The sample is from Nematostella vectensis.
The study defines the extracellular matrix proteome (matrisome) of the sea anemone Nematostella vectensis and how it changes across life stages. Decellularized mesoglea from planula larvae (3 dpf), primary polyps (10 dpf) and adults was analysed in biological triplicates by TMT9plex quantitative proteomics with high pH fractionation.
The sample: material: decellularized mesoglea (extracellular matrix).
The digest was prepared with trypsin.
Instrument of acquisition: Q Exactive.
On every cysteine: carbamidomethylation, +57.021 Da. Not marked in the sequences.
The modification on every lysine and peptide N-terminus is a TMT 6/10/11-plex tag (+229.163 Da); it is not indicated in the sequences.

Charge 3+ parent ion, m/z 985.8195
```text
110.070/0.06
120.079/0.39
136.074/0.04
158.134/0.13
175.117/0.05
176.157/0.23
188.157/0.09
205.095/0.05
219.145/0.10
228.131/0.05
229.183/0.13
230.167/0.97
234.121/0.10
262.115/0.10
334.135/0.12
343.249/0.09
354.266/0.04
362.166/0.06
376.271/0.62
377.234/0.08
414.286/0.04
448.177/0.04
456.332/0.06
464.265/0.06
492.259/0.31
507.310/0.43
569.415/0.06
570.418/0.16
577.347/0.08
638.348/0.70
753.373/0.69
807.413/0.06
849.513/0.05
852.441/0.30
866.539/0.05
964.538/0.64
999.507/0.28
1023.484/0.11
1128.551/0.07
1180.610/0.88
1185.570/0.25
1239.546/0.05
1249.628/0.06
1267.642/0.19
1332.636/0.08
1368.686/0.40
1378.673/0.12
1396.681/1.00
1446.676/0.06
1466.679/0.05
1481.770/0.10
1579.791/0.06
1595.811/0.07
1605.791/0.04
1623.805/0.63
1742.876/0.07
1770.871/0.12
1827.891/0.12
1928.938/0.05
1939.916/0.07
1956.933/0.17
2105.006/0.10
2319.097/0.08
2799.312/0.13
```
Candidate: FDKDTDSEINFGEFVDMMK
Probability: 99%
Modifications: only the fixed ones
Precursor mass error: -9.6 ppm
Matched intensity: 83%
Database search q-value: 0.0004
Organism: Nematostella vectensis
Observed mass: 2954.437 Da
Order taken from the database: T5-D6
Explained peaks:
120.079 → Imm-F
205.095 → int FG
228.131 → int IN
230.167 → tag ion
234.121 → int NF-CO
262.115 → int NF
334.135 → int FGE
362.166 → int FVD
376.271 → y1
377.234 → b1
448.177 → int NFGE
464.265 → a2
492.259 → b2
507.310 → y2
638.348 → y3
753.373 → y4
849.513 → b3
852.441 → y5
964.538 → b4
999.507 → y6
1128.551 → y7
1180.610 → b6
1185.570 → y8
1249.628 → b7-H2O
1267.642 → b7
1332.636 → y9
1368.686 → a8
1378.673 → b8-H2O
1396.681 → b8
1446.676 → y10
1595.811 → a10
1605.791 → b10-H2O
1623.805 → b10
1742.876 → a11
1770.871 → b11
1827.891 → b12
1928.938 → a13
1939.916 → b13-NH3
1956.933 → b13